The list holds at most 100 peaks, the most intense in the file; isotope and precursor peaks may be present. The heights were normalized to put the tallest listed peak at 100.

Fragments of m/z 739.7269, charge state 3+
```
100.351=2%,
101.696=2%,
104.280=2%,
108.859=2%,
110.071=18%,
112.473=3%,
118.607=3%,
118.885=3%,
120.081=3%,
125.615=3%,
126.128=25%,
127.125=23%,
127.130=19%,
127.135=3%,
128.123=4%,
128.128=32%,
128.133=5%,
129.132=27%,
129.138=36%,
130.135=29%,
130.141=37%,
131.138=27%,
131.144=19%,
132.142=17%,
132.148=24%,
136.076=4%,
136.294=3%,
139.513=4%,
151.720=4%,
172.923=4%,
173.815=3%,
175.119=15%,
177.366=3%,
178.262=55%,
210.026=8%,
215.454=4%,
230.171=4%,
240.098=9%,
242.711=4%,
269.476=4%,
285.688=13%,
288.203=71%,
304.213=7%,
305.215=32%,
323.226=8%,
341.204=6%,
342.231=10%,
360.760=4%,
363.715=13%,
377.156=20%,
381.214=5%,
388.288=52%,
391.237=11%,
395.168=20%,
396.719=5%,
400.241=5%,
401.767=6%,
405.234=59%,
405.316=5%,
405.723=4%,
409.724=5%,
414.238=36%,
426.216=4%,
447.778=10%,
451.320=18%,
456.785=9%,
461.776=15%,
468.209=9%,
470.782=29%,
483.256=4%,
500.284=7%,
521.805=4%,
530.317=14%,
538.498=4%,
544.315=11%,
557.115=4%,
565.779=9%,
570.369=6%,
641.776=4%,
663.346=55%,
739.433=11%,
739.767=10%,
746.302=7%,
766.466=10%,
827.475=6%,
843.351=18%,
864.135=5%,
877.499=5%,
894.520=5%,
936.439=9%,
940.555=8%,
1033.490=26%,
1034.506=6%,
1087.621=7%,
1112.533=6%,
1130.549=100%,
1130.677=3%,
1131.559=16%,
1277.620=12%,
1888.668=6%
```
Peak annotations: y1+ +R (175.119); y2+ +L (288.203); y4+ +PD (500.284); y5+ +Y (663.346); y8+ +SAD (936.439); y9+ +P (1033.490); y10+ +P (1130.549); y10++ (565.779); y11+ +F (1277.620); b3+ +EQH (395.168); b4+ +K(+304.21) (827.475); b4++ (414.238); b5+ +L (940.555); b5++ (470.782); b6+ +F (1087.621); b6++ (544.315); y4-NH3+ (483.256); y10-H2O+ (1112.533); b2-H2O+ (240.098); b3-H2O+ (377.156); b4-H2O++ (405.234); b4-NH3++ (405.723); b5-H2O++ (461.776); int(PPSAD) (468.209); int(HK(+304.21)) (570.369); imm H (110.071); imm F (120.081); imm Y (136.076); cleaved tag (305.215); reporter ion (126.128); reporter ion (127.125); reporter ion (127.130); reporter ion (127.135); reporter ion (128.123); reporter ion (128.128); reporter ion (128.133); reporter ion (129.132); reporter ion (129.138); reporter ion (130.135); reporter ion (130.141); reporter ion (131.138); reporter ion (131.144); reporter ion (132.142); reporter ion (132.148); y10+ isotope (1131.559)
First choice: EQHK(+304.21)LFPPSADYPDLR 99%
Chemical formula: C95[13C]7H154N24[15N]2O29 | Precursor mass error: +1.7 ppm | Intensity explained: 69% | Bond coverage: 10 of 15 | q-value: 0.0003 | Observed mass: 2216.159 Da | Stretches of unproven order: E1-H3, S9-D11, P13-D14

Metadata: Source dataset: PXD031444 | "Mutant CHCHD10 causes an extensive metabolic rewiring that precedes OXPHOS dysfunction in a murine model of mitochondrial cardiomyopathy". Species sampled: Mus musculus. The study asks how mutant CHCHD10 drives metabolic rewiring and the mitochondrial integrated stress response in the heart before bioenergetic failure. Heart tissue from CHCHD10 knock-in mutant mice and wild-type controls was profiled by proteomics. Sample details: material: heart. The peptides result from digestion with trypsin. MS/MS on Orbitrap Fusion Lumos, fragmentation by HCD.